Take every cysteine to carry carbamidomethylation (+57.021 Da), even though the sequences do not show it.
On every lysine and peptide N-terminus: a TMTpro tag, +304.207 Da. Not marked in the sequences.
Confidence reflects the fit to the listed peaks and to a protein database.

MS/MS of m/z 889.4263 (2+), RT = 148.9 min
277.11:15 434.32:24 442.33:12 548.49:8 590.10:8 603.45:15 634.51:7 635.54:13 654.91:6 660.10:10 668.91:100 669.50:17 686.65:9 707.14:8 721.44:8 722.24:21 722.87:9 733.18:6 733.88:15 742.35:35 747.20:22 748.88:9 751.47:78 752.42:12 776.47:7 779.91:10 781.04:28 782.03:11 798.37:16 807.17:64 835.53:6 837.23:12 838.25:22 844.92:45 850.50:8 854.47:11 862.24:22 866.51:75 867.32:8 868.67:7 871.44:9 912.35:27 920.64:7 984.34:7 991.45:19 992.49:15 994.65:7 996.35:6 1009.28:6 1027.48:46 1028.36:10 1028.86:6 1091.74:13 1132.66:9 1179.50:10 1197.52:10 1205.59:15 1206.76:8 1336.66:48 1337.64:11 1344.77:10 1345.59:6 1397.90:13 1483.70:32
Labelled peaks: 442.33 (y3+ +FEF), 912.35 (y7+), 1027.48 (y8+ +D), 1197.52 (y10+ +GI), 434.32 (b1+ +E), 751.47 (b4+ +FGI), 866.51 (b5+ +D), 1205.59 (b8+ +PQN), 1336.66 (b9+ +M), 1483.70 (b10+ +F), 277.11 (y2-H2O+), 798.37 (y6-NH3+), 1009.28 (y8-H2O+), 1179.50 (y10-H2O+), 752.42 (b4+ isotope), 867.32 (b5+ isotope), 1028.36 (y8+ isotope), 1206.76 (b8+ isotope), 1337.64 (b9+ isotope)
Sequence: EFGIDPQNMFEF
Confidence: 99%
Modifications: only the fixed ones
Precursor error: +1.5 ppm
Matched intensity: 40%
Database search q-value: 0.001
Neutral mass: 1776.838 Da

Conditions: The biological material was derived from Mus musculus. Experimental condition: material: retina; mixed conditions: nine mouse strains at 4, 12 and 18 months, both sexes, plus pooled carrier channel. Enzyme used for proteolysis: trypsin. Tandem mass spectra were obtained on Orbitrap Eclipse by means of CID fragmentation. Low-resolution MS/MS; allow 0.5 m/z on fragment masses.